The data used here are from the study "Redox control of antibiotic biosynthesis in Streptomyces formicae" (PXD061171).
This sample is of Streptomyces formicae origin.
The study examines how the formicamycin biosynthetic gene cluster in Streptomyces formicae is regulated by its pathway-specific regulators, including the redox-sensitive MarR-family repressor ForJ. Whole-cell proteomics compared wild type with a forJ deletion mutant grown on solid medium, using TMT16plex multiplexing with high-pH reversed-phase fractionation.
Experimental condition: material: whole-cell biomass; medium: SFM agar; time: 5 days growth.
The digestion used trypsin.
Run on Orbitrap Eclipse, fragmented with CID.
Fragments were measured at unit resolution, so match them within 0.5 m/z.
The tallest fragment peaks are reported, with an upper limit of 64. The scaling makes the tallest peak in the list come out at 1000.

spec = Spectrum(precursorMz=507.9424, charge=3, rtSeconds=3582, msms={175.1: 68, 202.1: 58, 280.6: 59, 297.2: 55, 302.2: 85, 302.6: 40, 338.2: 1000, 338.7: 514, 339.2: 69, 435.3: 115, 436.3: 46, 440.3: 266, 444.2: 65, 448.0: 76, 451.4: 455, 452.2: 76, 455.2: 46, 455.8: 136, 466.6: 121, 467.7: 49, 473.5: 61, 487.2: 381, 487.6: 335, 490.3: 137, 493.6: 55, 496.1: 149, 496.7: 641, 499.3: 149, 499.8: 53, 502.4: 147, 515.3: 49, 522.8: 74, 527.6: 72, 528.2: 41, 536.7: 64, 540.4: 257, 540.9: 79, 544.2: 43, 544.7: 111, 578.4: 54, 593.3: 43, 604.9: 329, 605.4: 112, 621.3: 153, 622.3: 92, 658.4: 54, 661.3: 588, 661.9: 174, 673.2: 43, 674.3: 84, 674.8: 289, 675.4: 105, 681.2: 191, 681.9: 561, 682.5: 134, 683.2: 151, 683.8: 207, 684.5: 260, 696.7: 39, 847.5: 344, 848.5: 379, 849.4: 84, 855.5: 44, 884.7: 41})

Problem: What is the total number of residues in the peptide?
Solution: 9 residues long.

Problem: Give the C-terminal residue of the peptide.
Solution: Arginine, symbol R.

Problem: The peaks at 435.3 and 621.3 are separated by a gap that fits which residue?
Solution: A gap of 186.0 fits tryptophan (W), residue mass 186.1.

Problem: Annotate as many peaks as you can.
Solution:
175.1	y(1)+
338.2	y(2)+
338.7	b(3)++
435.3	y(3)+
436.3	y(3)+ isotope
451.4	b(5)++
544.7	b(6)++
621.3	y(4)+
658.4	b(3)-NH3+
674.8	b(8)++
675.4	b(3)+
847.5	y(6)+

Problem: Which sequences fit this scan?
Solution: (tmtpro)-VRDPEWPYR - 99%